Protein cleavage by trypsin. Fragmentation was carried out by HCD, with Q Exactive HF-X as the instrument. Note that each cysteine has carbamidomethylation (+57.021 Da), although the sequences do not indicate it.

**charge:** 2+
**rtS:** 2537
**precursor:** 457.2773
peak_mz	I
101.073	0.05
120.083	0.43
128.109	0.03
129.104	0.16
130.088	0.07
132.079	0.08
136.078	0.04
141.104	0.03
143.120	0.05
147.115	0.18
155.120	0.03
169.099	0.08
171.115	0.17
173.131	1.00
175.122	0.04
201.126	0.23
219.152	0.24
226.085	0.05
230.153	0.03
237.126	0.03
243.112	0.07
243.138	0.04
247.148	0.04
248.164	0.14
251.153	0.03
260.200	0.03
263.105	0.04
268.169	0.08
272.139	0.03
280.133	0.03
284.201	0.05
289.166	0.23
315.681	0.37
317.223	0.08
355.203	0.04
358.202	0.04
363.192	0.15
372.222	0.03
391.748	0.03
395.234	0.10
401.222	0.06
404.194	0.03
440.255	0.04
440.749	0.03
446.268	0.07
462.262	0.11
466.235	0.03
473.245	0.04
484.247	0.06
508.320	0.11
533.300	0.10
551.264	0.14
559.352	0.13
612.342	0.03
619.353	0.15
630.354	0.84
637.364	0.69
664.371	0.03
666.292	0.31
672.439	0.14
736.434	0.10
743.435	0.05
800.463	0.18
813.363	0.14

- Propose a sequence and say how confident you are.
  LGLPAVSEK
How sure: 0.99
Could also be: none close

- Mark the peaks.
  129.104 is y1-H2O, 130.088 is y1-NH3, 143.120 is a2, 147.115 is y1, 171.115 is b2, 268.169 is internal GLP, 284.201 is b3, 315.681 is y6^2, 355.203 is internal PAVS, 363.192 is y3, 372.222 is y7^2, 462.262 is y4, 484.247 is internal PAVSE, 533.300 is y5, 612.342 is y6-H2O, 630.354 is y6, 743.435 is y7, 800.463 is y8
Probably mixed in: VFDFDNR (2+), giving 175.122 is y1, 247.148 is b2, 289.166 is y2, 404.194 is y3, 551.264 is y4, 666.292 is y5, 813.363 is y6